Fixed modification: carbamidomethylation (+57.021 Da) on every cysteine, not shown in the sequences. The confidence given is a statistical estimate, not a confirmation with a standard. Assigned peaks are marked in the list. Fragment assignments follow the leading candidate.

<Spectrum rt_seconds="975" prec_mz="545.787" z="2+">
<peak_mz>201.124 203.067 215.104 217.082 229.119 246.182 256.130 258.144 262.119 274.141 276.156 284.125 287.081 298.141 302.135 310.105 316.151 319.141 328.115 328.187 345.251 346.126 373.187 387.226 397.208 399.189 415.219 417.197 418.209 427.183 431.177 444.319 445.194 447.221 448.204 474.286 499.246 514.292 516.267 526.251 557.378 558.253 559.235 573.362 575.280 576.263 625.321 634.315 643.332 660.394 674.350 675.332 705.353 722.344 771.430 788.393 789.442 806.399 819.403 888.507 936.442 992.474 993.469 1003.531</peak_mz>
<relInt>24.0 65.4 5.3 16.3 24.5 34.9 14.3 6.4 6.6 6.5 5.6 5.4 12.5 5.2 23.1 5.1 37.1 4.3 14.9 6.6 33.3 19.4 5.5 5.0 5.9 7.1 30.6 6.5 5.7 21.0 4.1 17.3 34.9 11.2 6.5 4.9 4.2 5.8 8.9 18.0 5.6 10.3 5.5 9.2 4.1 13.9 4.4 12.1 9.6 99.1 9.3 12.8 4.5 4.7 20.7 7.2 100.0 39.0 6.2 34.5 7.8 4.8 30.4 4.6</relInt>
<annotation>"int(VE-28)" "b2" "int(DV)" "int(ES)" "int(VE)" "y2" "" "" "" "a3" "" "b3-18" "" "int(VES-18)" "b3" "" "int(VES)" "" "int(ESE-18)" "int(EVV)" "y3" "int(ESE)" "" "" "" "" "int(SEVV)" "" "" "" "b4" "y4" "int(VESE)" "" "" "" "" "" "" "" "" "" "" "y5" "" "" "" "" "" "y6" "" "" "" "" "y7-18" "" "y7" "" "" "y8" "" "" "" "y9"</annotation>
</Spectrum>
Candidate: SDVESEVVVK
Conf.: high
Chemical formula: C46H79N11O19
Monoisotopic mass: 1089.5554 Da
Share of listed intensity explained: 65%
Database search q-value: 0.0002
Protein match: Arylphorin (LOC113516268, Q24995)
Species: Galleria mellonella
Precursor neutral mass: 1089.559 Da
Order not fixed by the main ion series: V9-K10

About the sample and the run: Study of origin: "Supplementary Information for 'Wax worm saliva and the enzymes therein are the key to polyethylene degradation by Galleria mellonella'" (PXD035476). The sample analysed here came from Galleria mellonella. Experimental condition: material: saliva; time: larva; medium: beeswax. The proteins were cleaved with trypsin. Instrument | Q Exactive HF.